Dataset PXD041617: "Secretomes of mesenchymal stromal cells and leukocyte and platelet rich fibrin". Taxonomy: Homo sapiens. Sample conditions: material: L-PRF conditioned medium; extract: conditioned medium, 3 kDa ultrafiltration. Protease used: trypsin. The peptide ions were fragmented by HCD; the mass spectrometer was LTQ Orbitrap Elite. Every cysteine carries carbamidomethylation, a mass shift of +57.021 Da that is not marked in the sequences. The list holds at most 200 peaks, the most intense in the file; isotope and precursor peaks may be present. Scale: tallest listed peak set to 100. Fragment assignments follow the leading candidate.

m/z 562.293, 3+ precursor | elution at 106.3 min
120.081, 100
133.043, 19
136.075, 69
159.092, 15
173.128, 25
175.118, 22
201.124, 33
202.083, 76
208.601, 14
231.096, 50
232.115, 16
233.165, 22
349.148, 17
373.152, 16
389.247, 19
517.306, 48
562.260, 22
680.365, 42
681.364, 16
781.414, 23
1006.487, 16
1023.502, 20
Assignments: {"175.118": "y1+ +R", "389.247": "y3+ +LT", "517.306": "y4+ +Q", "680.365": "y5+ +Y", "781.414": "y6+ +T", "1023.502": "y9+ +AGN", "202.083": "b2+ +SN", "349.148": "b3+ +F", "1006.487": "y9-NH3+", "120.081": "F immonium", "136.075": "Y immonium", "681.364": "y5+ isotope"}
Peptide: SNFLSLAGNTYQLTR
Match confidence: 99%
Other contenders: n/a
Modifications: none
Molecular formula: C74H117N21O24
Monoisotopic mass: 1683.8580 Da
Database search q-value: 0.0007
Termini: one end was not made by the enzyme